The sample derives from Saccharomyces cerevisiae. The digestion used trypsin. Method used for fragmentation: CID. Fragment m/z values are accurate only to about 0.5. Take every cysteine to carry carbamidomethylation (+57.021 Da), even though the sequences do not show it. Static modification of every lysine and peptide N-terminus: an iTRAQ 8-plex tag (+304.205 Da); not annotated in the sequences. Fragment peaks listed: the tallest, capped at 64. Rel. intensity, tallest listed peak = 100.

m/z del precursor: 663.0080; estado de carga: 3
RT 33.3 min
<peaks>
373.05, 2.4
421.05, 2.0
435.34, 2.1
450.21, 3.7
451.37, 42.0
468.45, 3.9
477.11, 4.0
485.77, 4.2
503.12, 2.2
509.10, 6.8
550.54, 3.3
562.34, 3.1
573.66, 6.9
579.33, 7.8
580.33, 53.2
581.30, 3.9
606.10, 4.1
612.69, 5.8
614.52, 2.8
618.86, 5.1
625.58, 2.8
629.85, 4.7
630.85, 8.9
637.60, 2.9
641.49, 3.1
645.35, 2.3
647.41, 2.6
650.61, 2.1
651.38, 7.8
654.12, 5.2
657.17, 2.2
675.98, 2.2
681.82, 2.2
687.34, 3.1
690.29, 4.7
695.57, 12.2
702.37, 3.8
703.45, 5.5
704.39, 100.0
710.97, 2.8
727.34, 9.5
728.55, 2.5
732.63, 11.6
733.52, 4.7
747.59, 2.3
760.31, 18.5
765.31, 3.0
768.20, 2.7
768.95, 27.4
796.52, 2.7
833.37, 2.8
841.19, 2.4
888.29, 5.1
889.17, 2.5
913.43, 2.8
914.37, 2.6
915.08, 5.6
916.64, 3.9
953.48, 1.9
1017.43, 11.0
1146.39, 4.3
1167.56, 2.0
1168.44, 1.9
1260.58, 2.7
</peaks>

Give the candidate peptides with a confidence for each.
* YFSWEENFEK [near certain]

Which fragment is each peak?
* 451.37 = y_1
* 485.77 = y_5++
* 562.34 = y_2-H2O
* 580.33 = y_2
* 581.30 = y_2 isotope
* 630.85 = b_7++
* 695.57 = b_8-H2O++
* 702.37 = b_3
* 704.39 = b_8++
* 727.34 = y_3
* 760.31 = y_9++
* 768.95 = b_9++
* 888.29 = b_4
* 889.17 = b_4 isotope
* 1017.43 = b_5
* 1146.39 = b_6
* 1260.58 = b_7

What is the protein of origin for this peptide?
ATP-dependent bile acid permease (YBT1, P32386), residues 572 to 581.

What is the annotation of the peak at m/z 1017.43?
m/z 1017.43, ion b_5, the first 5 residues (YFSWE), charge 1+.

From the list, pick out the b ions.
b3, b4, b5, b6, b7, b8 and b9.

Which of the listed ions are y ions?
y1, y2, y3, y5 and y9.